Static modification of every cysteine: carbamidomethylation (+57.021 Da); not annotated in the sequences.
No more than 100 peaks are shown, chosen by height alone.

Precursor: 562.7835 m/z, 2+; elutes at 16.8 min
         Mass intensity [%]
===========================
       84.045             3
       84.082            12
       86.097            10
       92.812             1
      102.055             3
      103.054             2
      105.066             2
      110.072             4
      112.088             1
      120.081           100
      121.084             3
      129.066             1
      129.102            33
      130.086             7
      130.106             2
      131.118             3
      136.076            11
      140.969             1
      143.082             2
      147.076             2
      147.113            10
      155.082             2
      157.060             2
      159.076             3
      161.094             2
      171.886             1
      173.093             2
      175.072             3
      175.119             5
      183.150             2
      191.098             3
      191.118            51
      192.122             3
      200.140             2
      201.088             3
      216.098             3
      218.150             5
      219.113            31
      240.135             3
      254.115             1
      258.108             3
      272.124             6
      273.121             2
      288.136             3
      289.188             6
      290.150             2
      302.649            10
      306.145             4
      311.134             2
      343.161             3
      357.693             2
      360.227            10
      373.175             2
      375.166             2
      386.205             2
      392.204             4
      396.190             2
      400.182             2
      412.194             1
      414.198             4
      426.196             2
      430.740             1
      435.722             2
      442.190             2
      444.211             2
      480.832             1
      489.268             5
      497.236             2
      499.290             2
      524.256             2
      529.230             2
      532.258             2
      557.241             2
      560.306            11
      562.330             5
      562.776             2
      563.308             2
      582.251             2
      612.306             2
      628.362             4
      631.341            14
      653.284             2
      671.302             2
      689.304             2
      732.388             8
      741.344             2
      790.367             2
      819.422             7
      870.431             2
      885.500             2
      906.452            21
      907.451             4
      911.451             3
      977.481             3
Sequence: FASSTAAEAAAK (99%)
Calculated mass: 1123.5510 Da | Intensity explained: 73% | Bond coverage: 10 of 11 | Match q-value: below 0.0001 | Source protein: NAChR subunit ShAR1 beta2 (EmuJ_000707900, A0A068YB59) | Taxon: Echinococcus multilocularis | Residues the ladder does not order: F1-A2
Peaks accounted for:
84.045  Imm-E-H2O
84.082  Imm-K-NH3
102.055  Imm-E
120.081  Imm-F
121.084  Imm-F isotope
129.102  y1-H2O
130.086  y1-NH3
130.106  y1-H2O isotope
143.082  int. AA
147.076  int. SS-CO
147.113  y1
155.082  int. TA-H2O
157.060  int. SS-H2O
159.076  int. AS
173.093  int. TA
175.072  int. SS
191.118  a2
192.122  a2 isotope
200.140  y2-H2O
201.088  int. AE
218.150  y2
219.113  b2
254.115  int. AAE-H2O
272.124  int. AAE
288.136  b3-H2O
289.188  y3
306.145  b3
343.161  int. AAEA
357.693  y8-H2O 2+
360.227  y4
373.175  int. TAAE
375.166  b4-H2O
489.268  y5
560.306  y6
631.341  y7
732.388  y8
819.422  y9
906.452  y10
907.451  y10 isotope

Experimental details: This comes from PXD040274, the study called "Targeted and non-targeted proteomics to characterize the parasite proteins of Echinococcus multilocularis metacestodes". Sample species: Echinococcus multilocularis. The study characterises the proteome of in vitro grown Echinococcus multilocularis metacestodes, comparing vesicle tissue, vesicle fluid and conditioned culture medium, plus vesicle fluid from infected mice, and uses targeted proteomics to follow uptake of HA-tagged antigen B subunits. Protein digestion was performed with trypsin. Ions fragmented via HCD.